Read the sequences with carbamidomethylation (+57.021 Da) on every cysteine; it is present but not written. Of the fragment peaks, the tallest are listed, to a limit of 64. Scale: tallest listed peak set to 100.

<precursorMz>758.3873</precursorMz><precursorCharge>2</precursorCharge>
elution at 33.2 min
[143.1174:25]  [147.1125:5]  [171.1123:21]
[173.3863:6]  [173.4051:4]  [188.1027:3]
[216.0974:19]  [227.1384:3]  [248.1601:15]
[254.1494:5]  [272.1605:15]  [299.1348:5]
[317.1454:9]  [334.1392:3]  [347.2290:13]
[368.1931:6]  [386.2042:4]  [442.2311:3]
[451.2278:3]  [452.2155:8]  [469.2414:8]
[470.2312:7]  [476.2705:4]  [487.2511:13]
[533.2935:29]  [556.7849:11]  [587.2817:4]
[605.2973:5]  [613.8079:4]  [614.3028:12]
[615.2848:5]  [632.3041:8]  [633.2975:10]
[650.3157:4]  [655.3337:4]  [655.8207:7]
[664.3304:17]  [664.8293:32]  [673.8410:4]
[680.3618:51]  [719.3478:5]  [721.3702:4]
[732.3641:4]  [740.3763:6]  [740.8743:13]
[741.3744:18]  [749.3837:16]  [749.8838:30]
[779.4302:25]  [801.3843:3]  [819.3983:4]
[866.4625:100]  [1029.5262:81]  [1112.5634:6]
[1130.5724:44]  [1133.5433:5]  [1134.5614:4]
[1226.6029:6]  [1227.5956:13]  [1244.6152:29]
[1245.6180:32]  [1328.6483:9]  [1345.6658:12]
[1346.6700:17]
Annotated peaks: 147.1125: y1 | 248.1601: y2 | 347.2290: y3 | 476.2705: y4 | 533.2935: y5 | 680.3618: y6 | 779.4302: y7 | 866.4625: y8 | 1029.5262: y9 | 1130.5724: y10 | 1244.6152: y11 | 1345.6658: y12 | 171.1123: b2 | 272.1605: b3 | 386.2042: b4 | 487.2511: b5 | 650.3157: b6 | 1112.5634: y10-H2O | 556.7849: y10-H2O++ | 1226.6029: y11-H2O | 1227.5956: y11-NH3 | 613.8079: y11-H2O++ | 614.3028: y11-NH3++ | 1328.6483: y12-NH3 | 664.3304: y12-H2O++ | 721.3702: y13-NH3++ | 254.1494: b3-H2O | 368.1931: b4-H2O | 469.2414: b5-H2O | 632.3041: b6-H2O | 143.1174: a2 | 749.3837: p-H2O++ | 188.1027: internal TN-CO | 216.0974: internal TN | 299.1348: internal TNT-H2O | 317.1454: internal TNT | 334.1392: internal FGQ[+0.9840] | 1245.6180: y11 isotope | 1346.6700: y12 isotope
Leading candidate: GLTNTYSVFGQ[+0.9840]VTK, 99%
Cleavages seen: 12 of 13; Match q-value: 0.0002; Protein match: Peptidyl-prolyl cis-trans isomerase (cypB, A0A0D8FTG1); Precursor neutral mass: 1514.760 Da; Order not fixed by the main ion series: G1-L2

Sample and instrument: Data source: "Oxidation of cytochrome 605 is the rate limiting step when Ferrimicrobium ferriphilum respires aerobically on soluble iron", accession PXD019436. The sample material stems from Ferrimicrobium acidiphilum DSM 19497. Sample conditions: run type: fraction series; strain: DSM 19497; material: cells; fraction: basic reverse phase fraction 11. Digestion of the proteins employed trypsin. The peptide ions were fragmented by HCD; the mass spectrometer was Orbitrap Fusion.